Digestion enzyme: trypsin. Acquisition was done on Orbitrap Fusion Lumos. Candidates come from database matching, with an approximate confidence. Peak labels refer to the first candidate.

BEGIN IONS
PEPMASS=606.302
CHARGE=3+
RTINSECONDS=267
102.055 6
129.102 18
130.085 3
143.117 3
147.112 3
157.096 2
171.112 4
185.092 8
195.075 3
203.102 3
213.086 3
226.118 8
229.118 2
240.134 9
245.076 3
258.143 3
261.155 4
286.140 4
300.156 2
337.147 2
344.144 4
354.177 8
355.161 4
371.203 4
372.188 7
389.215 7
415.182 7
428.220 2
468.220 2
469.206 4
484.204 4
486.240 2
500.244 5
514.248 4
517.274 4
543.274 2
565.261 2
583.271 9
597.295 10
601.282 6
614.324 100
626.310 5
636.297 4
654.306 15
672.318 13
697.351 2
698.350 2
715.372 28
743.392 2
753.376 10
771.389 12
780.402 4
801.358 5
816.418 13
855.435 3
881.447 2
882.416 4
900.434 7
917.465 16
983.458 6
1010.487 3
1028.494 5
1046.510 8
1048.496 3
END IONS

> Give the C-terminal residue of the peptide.
Lysine (K)

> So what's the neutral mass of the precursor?
Computed: 1815.884 Da. Method: (m/z − 1.00728) × 3.

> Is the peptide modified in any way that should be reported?
No, there is none to report.

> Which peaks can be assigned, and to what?
147.112 = y1, 261.155 = y2, 389.215 = y3, 517.274 = y4, 614.324 = y5, 715.372 = y6, 816.418 = y7, 917.465 = y8, 1046.510 = y9, 258.143 = b2, 601.282 = b5, 672.318 = b6, 771.389 = b7, 900.434 = b8, 129.102 = y1-H2O, 130.085 = y1-NH3, 371.203 = y3-H2O, 372.188 = y3-NH3, 500.244 = y4-NH3, 597.295 = y5-NH3, 698.350 = y6-NH3, 1028.494 = y9-H2O, 240.134 = b2-H2O, 355.161 = b3-H2O, 484.204 = b4-H2O, 583.271 = b5-H2O, 654.306 = b6-H2O, 753.376 = b7-H2O, 882.416 = b8-H2O, 983.458 = b9-H2O, 102.055 = a1, 743.392 = a7, 143.117 = int(VA-CO), 171.112 = int(VA), 185.092 = int(TT-H2O), 203.102 = int(TT), 226.118 = int(PQ), 229.118 = int(EV), 245.076 = int(DE), 300.156 = int(EVA), 344.144 = int(DEV), 354.177 = int(PQQ), 415.182 = int(DEVA), 468.220 = int(PQQN)

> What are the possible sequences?
* EKDEVAVETTTPQQNK, 99%